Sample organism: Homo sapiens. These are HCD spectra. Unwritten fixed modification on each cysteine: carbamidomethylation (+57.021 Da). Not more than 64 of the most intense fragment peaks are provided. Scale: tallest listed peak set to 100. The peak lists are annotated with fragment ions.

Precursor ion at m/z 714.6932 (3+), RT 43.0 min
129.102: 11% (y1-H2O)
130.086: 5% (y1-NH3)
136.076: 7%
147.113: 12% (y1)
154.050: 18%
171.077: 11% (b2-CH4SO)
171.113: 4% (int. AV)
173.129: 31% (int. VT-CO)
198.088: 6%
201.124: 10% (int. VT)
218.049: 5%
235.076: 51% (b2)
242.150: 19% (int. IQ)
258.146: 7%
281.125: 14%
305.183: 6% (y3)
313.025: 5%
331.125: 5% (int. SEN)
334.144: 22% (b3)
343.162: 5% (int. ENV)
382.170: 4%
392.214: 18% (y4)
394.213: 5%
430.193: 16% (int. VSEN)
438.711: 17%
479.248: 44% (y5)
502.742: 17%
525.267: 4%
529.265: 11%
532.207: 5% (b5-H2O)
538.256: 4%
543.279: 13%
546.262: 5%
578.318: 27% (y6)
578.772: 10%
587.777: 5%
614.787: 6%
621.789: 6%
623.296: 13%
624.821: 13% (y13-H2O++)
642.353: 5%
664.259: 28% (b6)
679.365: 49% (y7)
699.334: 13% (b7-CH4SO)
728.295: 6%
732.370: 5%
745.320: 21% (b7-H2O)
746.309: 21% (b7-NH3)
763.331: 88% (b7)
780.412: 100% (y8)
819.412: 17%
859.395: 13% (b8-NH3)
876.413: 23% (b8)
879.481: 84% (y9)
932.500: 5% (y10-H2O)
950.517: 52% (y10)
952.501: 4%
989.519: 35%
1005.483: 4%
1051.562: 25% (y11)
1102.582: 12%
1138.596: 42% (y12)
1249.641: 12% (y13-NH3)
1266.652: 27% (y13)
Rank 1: SM[Oxidation]VSENVIQSTAVTTVSSGTK
Estimated confidence: 99%
Other contenders: none found
Mods: oxidation on M2
Theoretical neutral mass: 2141.0522 Da
Error: +2.6 ppm
Matched intensity: 77%
Protein's organism: Homo sapiens
Residues the ladder does not order: S1-M2, S4-N6, G19-T20